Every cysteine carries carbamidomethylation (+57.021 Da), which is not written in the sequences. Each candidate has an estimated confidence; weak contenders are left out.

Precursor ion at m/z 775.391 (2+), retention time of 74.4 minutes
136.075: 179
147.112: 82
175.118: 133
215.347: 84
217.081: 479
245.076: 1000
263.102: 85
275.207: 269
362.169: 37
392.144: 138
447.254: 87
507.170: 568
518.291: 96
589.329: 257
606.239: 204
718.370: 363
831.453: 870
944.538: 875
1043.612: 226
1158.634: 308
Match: DEFDVILEAAGDKK
Assignment confidence: firm
Competing matches: none close
Mods: none
Calculated mass: 1548.7672 Da
Explained intensity: 94%
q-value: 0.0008
Measured neutral mass: 1548.767 Da
Order not fixed by the main ion series: D1-E2, G11-D12
Peaks accounted for:
147.112	y1
275.207	y2
447.254	y4
518.291	y5
589.329	y6
718.370	y7
831.453	y8
944.538	y9
1043.612	y10
1158.634	y11
245.076	b2
392.144	b3
507.170	b4
606.239	b5
217.081	a2
263.102	FD internal
362.169	FDV internal

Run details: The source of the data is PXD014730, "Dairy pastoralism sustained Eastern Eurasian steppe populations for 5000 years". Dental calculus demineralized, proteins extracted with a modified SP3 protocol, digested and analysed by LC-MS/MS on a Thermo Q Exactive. Recorded for this sample: organism: Homo sapiens (ancient); material: dental calculus; extract: demineralized, SP3 protein extraction. Digestion of the proteins employed trypsin. These spectra were measured on Q Exactive.